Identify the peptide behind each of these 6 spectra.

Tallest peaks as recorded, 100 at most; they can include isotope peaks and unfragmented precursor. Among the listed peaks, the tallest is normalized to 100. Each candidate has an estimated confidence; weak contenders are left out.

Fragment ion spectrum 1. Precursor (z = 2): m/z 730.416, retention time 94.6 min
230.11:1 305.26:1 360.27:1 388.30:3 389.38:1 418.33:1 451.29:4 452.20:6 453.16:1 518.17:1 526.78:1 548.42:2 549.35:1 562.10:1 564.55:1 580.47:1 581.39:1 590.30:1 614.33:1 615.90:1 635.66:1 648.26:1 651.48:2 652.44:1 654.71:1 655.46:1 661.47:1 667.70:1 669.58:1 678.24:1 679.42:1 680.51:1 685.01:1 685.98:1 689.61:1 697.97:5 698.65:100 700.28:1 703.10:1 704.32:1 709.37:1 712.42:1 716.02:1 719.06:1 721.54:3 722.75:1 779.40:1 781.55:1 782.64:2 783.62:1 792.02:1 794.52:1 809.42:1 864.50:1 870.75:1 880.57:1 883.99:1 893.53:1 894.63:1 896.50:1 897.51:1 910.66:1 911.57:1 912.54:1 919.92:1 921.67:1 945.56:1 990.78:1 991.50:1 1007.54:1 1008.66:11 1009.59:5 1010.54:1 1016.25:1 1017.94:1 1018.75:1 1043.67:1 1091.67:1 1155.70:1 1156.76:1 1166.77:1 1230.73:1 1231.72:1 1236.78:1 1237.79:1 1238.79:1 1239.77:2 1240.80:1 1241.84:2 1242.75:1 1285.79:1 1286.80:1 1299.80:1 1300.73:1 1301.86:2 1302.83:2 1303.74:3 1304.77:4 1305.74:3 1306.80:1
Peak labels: 451.29 y1+ +K[TMTpro], 1008.66 y6+, 452.20 b1+ +[TMTpro]-M[Oxidation], 1009.59 b6+, 721.54 parent-H2O++, 453.16 b1+ isotope, 1010.54 b6+ isotope
Plausible peptides:
* [TMTpro]-M[Oxidation]PEMSIK[TMTpro] (prob. 90%)
Chemical formula: C51[13C]14H112N10[15N]4O18S2 | Taxon: Homo sapiens

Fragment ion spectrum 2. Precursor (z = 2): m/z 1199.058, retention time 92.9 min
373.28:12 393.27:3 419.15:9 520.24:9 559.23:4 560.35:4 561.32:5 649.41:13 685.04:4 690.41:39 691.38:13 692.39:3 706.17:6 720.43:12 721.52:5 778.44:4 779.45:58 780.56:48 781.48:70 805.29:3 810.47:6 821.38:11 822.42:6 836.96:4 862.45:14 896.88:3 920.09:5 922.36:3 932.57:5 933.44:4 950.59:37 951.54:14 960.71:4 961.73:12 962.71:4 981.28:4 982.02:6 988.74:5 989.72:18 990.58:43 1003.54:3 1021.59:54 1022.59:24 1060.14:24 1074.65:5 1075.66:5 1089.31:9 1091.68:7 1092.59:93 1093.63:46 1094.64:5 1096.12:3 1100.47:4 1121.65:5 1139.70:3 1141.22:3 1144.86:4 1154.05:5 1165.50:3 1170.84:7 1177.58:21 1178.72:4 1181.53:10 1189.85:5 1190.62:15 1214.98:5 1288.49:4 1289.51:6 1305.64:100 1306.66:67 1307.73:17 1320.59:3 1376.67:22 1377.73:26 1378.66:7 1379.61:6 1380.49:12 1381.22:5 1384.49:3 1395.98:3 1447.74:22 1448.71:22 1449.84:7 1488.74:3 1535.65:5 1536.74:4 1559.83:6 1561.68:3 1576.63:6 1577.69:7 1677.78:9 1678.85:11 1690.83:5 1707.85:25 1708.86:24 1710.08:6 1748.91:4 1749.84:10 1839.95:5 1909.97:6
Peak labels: 373.28 y3+ +TPR, 559.23 y5+ +AD, 690.41 y6+ +M, 805.29 y7+ +D, 862.45 y8+ +G, 1121.65 y10+ +C[Carbamidomethyl]V, 561.32 y10++, 1305.64 y12+ +PS, 1376.67 y13+ +A, 1447.74 y14+ +A, 1677.78 y16+ +TE, 1748.91 y17+ +A, 520.24 b2+ +[TMTpro]-SQ, 649.41 b3+ +E, 720.43 b4+ +A, 821.38 b5+ +T, 950.59 b6+ +E, 1021.59 b7+ +A, 1092.59 b8+ +A, 1707.85 b14+, 1909.97 b16+ +MA, 932.57 b6-H2O+, 1074.65 b8-H2O+, 1075.66 b8-NH3+, 1690.83 b14-NH3+, 691.38 y6+ isotope, 721.52 b4+ isotope, 822.42 b5+ isotope, 951.54 b6+ isotope, 1022.59 b7+ isotope, 1093.63 b8+ isotope, 1306.66 y12+ isotope, 1448.71 y14+ isotope, 1678.85 y16+ isotope, 1708.86 b14+ isotope
Plausible peptides:
* [TMTpro]-SQEATEAAPSC[Carbamidomethyl]VGDMADTPR (prob. 99%)
Chemical formula: C90[13C]7H158N26[15N]2O38S2 | Taxon: Homo sapiens

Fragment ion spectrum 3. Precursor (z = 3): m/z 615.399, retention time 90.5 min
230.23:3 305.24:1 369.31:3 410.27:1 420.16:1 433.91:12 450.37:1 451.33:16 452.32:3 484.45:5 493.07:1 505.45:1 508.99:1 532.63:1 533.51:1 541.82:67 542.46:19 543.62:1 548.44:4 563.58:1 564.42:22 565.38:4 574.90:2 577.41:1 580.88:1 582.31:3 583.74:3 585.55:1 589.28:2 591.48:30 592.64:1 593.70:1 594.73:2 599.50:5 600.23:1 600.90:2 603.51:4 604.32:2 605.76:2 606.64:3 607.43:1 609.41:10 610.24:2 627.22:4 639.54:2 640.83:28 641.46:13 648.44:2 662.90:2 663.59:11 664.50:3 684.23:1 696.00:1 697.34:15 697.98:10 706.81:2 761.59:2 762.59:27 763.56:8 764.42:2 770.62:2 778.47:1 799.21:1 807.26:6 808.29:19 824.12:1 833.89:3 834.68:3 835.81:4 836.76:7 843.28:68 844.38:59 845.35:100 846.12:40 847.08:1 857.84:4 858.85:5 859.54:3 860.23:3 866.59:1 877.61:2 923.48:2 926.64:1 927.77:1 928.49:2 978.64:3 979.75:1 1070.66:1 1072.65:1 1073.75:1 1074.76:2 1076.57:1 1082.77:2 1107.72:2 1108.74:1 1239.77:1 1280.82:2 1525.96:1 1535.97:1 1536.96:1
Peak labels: 451.33 y1+ +K[TMTpro], 564.42 y2+ +L, 663.59 y3+ +V, 762.59 y4+ +V, 978.64 y6+ +TD, 369.31 b1++ +[TMTpro]-K[TMTpro], 433.91 b2++ +E, 484.45 b3++ +T, 541.82 b4++ +D, 591.48 b5++ +V, 1280.82 b6+ +V, 640.83 b6++, 697.34 b7++ +L, 859.54 y5-H2O+, 609.41 parent-H2O+++, 452.32 y1+ isotope, 565.38 y2+ isotope, 664.50 y3+ isotope, 763.56 y4+ isotope, 979.75 y6+ isotope
Plausible peptides:
* [TMTpro]-K[TMTpro]ETDVVLK[TMTpro] (prob. 99%)
Chemical formula: C65[13C]21H149N13[15N]6O23 | Taxon: Homo sapiens

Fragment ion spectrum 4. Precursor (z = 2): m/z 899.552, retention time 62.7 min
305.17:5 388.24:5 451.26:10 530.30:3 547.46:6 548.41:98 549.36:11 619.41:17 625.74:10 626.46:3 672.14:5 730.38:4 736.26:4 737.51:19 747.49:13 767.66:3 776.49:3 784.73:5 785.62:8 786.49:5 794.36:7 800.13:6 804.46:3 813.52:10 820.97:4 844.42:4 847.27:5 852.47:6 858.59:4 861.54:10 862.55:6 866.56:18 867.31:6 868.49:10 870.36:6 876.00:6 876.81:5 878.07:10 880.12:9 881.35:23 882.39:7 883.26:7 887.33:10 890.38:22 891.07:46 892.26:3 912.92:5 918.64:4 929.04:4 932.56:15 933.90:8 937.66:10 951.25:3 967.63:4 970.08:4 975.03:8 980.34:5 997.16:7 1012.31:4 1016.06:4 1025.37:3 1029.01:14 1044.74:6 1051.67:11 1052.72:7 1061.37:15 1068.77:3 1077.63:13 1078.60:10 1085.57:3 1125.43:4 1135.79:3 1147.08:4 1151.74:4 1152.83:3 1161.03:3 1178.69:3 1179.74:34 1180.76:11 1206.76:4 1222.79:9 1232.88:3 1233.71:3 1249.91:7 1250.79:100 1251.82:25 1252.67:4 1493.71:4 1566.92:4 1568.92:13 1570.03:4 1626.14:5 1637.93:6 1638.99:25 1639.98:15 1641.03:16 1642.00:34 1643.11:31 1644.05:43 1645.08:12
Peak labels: 451.26 y1+ +K[TMTpro], 548.41 y2+ +P, 619.41 y3+ +A, 747.49 y4+ +Q, 861.54 y5+ +N, 932.56 y6+ +A, 737.51 b1+ +[TMTpro]-K[TMTpro], 866.56 b2+ +E, 937.66 b3+ +A, 1051.67 b4+ +N, 1179.74 b5+ +Q, 1250.79 b6+ +A, 530.30 y2-H2O+, 730.38 y4-NH3+, 844.42 y5-NH3+, 1232.88 b6-H2O+, 1233.71 b6-NH3+, 1151.74 a5+, 1222.79 a6+, 890.38 parent-H2O++, 549.36 y2+ isotope, 862.55 y5+ isotope, 1052.72 b4+ isotope, 1180.76 b5+ isotope, 1251.82 b6+ isotope
Plausible peptides:
* [TMTpro]-K[TMTpro]EANQAPK[TMTpro] (prob. 99%)
Chemical formula: C61[13C]21H139N15[15N]6O22 | Taxon: Homo sapiens

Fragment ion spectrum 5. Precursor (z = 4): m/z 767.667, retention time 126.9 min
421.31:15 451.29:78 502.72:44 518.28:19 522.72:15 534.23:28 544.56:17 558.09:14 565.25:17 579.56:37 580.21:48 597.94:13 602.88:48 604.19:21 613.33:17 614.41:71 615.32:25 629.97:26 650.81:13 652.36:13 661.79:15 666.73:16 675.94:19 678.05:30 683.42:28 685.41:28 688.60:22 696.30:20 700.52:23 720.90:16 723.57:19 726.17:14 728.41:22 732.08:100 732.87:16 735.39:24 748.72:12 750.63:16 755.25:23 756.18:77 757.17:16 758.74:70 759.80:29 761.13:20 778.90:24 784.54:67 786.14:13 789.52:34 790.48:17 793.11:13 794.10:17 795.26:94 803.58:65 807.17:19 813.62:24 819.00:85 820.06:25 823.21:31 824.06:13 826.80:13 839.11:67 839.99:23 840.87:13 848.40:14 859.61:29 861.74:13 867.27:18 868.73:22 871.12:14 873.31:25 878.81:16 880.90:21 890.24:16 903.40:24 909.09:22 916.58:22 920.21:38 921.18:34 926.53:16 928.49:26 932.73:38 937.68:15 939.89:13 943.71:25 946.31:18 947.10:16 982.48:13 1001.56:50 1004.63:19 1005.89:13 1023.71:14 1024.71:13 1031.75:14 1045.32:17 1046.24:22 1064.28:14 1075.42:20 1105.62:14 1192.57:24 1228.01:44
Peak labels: 451.29 y1+ +K[TMTpro], 614.41 y2+ +Y, 685.41 y3+ +A, 756.18 y4+ +A, 803.58 y11++, 839.11 y12++ +A, 518.28 b2+ +[TMTpro]-NV, 728.41 b4+ +PI, 1004.63 b6+ +LY, 1105.62 b7+ +T, 732.08 b11++, 868.73 b13++ +C[Carbamidomethyl]L, 932.73 b14++ +Q, 1228.01 b20++, 757.17 y4+ isotope
Plausible peptides:
* [TMTpro]-NVPILYTASQAC[Carbamidomethyl]LQHPDVAAYK[TMTpro] (prob. 99%)
Chemical formula: C126[13C]14H221N31[15N]4O39S | Taxon: Homo sapiens

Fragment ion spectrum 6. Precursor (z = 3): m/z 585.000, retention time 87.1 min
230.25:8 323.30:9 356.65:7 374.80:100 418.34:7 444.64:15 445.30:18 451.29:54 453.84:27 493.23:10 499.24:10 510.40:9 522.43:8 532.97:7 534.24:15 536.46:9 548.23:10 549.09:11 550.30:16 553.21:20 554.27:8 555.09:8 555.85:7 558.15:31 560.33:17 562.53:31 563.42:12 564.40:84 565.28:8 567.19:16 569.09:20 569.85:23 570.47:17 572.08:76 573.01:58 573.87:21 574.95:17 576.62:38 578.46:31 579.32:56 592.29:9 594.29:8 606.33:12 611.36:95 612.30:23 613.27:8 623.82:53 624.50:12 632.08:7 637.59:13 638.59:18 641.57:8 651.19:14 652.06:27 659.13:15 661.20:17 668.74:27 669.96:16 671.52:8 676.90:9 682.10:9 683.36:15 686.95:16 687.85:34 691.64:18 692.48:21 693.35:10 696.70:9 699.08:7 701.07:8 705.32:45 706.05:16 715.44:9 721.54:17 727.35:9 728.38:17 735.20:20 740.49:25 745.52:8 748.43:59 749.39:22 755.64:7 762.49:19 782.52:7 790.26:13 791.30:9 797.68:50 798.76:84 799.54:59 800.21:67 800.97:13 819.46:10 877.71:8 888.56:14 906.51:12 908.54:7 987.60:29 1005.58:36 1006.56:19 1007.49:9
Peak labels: 451.29 y1+ +K[TMTpro], 611.36 y2+ +C[Carbamidomethyl], 748.43 y3+ +H, 374.80 y3++, 418.34 b1+ +[TMTpro]-I, 592.29 b3+ +SS, 705.32 b4+ +L, 819.46 b5+ +N, 906.51 b6+ +S, 453.84 b6++, 1005.58 b7+ +V, 572.08 b8++ +H, 652.06 b9++ +C[Carbamidomethyl], 594.29 y2-NH3+, 987.60 b7-H2O+, 564.40 a3+, 579.32 parent-H2O+++, 612.30 y2+ isotope, 749.39 y3+ isotope, 1006.56 b7+ isotope
Plausible peptides:
* [TMTpro]-ISSLNSVHC[Carbamidomethyl]K[TMTpro] (prob. 99%)
Chemical formula: C63[13C]14H131N17[15N]4O22S | Taxon: Homo sapiens

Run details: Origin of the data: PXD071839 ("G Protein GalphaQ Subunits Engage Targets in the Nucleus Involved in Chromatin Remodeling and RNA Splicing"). Organism of origin: Homo sapiens. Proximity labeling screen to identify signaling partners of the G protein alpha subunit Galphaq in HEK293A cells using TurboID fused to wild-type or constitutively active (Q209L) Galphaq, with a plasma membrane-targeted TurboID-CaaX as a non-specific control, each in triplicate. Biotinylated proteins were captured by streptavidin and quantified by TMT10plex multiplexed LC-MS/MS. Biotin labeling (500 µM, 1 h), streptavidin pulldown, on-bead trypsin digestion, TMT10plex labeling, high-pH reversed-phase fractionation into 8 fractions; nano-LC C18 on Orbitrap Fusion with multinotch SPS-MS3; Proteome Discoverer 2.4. Recorded for this sample: strain: HEK293A; material: cells; extract: streptavidin pulldown of biotinylated proteins; multiplexed conditions: Galphaq(Q209L)-TurboID, Galphaq(wild type)-TurboID, TurboID-CaaX control. For digestion, trypsin was used. Fragmentation was carried out by CID, with Orbitrap Fusion as the instrument. Fragments were measured at unit resolution, so match them within 0.5 m/z.